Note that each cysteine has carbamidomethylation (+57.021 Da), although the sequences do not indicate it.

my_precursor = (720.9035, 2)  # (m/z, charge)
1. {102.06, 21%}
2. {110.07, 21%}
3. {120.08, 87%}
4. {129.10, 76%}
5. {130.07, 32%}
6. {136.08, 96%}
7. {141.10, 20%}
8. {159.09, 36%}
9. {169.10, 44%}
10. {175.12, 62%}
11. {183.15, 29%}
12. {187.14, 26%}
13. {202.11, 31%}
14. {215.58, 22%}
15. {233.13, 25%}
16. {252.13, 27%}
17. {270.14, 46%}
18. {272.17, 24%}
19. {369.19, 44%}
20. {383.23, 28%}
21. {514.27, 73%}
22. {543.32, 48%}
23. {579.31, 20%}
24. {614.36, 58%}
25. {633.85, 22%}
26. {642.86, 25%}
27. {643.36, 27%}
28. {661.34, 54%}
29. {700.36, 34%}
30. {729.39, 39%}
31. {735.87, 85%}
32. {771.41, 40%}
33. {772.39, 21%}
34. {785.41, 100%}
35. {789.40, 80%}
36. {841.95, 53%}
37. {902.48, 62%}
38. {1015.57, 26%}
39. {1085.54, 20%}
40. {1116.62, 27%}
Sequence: GVPATLLQFPGGQR (99%)
Elemental formula: C65H105N19O18
Monoisotopic mass: 1439.7885 Da
Explained intensity: 42%
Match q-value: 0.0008
Protein match: Carbamoyl phosphate synthase arginine-specific large chain (CPS, D8LQL4)
Protein positions: 1379-1392
Taxon: Ectocarpus siliculosus
Order not shown by the fragments: G1-V2, P3-A4, P10-Q13
Explained peaks: 120.08 (F immonium); 789.40 (y7+); 129.10 (a2+); 514.27 (y5+); 902.48 (y8+); 175.12 (y1+); 661.34 (y6+); 270.14 (internal PAT); 383.23 (internal PATL); 252.13 (internal PAT-H2O); 1116.62 (y10+); 643.36 (y12++ M+1); 1015.57 (y9+); 642.86 (y12++); 633.85 (y12-H2O++)
Likely also present: RPDGSLIRFDGNAAVLLNNQDAPIGTR (4+), giving 369.19 (b3+); 543.32 (y5+); 614.36 (y6+); 729.39 (y7+)

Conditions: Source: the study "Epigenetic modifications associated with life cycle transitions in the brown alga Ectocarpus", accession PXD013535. Sample origin: Ectocarpus siliculosus. Conditions of this sample: strain: Ec32; material: histones from isolated nuclei; extract: acid-extracted histones, SDS-PAGE gel band, protease digest. The peptides come from proteins digested with trypsin. Tandem mass spectra were obtained on Q Exactive HF-X by means of HCD fragmentation.